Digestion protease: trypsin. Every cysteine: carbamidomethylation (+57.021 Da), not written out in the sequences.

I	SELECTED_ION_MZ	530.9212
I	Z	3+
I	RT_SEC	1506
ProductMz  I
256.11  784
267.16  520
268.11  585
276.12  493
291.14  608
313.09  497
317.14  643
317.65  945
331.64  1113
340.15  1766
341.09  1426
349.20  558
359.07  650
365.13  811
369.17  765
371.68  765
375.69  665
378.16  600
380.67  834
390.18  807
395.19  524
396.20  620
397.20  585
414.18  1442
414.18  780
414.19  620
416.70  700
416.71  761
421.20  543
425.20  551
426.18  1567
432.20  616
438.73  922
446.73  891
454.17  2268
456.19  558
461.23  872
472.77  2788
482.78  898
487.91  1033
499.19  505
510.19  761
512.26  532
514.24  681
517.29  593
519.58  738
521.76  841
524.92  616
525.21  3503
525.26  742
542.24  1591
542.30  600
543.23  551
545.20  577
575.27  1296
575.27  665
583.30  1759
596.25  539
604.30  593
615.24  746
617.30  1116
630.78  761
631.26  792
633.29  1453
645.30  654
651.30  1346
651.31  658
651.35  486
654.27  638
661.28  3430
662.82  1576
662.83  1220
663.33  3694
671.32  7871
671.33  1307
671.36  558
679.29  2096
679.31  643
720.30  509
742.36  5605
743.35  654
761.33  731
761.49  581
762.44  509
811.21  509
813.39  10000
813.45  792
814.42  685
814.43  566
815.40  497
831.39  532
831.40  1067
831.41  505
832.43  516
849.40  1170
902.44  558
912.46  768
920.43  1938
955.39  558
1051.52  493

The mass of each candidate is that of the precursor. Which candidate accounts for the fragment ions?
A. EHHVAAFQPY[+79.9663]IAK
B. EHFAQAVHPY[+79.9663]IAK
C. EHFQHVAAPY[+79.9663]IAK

C, peptide EHFQHVAAPY[+79.9663]IAK.

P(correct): 0.99
Annotated peaks: {"y5": 671.32, "y6": 742.36, "y6²⁺": 371.68, "y7": 813.39, "y8": 912.46, "y9²⁺": 525.26, "y11²⁺": 662.83, "b3": 414.18, "b4": 542.24, "b5": 679.29, "b5²⁺": 340.15, "b7": 849.40, "b7²⁺": 425.20, "b8": 920.43, "b10²⁺": 630.78, "b4-NH3": 525.21, "b5-H2O": 661.28, "b6-NH3": 761.33, "b6-H2O²⁺": 380.67, "b7-H2O": 831.39, "b7-NH3²⁺": 416.70, "b8-H2O": 902.44, "a4": 514.24, "a5": 651.30, "precursor-H2O³⁺": 524.92, "PY[+79.9663]-CO internal": 313.09, "PY[+79.9663] internal": 341.09, "PY[+79.9663]I internal": 454.17, "FQHV internal": 512.26}